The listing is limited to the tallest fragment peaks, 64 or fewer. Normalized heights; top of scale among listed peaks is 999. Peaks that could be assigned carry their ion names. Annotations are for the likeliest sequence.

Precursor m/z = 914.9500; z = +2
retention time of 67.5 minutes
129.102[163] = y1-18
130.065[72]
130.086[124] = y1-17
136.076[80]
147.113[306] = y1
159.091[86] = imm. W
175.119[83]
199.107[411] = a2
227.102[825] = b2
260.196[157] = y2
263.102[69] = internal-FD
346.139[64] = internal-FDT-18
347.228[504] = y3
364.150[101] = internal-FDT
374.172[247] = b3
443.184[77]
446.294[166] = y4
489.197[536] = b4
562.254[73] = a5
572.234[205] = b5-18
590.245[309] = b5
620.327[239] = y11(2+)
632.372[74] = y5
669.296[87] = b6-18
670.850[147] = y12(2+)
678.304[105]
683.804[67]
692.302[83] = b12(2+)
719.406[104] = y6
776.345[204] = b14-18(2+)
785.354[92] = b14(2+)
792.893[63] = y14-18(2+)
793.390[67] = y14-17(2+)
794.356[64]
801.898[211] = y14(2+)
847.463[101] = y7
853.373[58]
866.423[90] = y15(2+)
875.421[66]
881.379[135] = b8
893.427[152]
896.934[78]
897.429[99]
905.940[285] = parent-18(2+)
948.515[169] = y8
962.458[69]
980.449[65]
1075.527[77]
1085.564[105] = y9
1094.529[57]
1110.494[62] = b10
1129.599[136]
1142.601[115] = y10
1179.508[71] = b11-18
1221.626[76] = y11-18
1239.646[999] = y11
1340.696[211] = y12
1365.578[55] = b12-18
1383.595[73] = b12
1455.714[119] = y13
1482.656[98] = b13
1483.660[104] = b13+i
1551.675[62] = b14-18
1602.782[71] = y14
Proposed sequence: PEFDTPGHTQSWVSIK
Confidence in the match: 99%
Modified residues: none | Monoisotopic mass: 1827.8792 Da | Cleavage: one end was not made by the enzyme | Order not fixed by the main ion series: none

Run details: Protease used: trypsin. For these measurements the instrument was Q Exactive HF-X and fragmentation was done by HCD.